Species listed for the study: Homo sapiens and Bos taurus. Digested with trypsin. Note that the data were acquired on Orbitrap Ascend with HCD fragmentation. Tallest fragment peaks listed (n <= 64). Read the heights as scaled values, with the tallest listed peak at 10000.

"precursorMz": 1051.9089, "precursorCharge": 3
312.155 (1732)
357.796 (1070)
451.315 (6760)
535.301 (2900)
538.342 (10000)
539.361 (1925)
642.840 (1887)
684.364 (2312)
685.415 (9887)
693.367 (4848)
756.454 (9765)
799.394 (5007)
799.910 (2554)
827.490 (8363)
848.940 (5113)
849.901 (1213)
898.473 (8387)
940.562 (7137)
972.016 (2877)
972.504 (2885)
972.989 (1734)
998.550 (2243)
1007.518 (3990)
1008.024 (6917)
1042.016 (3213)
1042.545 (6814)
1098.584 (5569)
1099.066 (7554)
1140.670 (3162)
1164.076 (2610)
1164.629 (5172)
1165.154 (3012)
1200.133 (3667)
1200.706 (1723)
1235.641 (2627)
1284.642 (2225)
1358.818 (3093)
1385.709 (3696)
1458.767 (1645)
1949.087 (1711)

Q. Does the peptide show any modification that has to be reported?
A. Yes, the peptide bears a TMTpro tag on the N-terminus and a TMTpro tag on K25.

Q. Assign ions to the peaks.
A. int(PDV) = 312.155; y1+ = 451.315; b8++ = 535.301; y2+ = 538.342; b10++ = 642.840; b11-H2O++ = 684.364; y3+ = 685.415; b11++ = 693.367; y4+ = 756.454; b13++ = 799.394; y5+ = 827.490; b14++ = 848.940; b15++ = 898.473; y6+ = 940.562; b16++ = 972.016; b7+ = 998.550; b17++ = 1007.518; b17++ M+1 = 1008.024; b18-H2O++ = 1042.016; b18-NH3++ = 1042.545; b19-H2O++ = 1098.584; b19-NH3++ = 1099.066; y8+ = 1140.670; y10+ = 1358.818; b11+ = 1385.709

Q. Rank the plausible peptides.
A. [+304.2071]-GIHSAIDASQTPDVVFASILAAFSK[+304.2071] [0.99]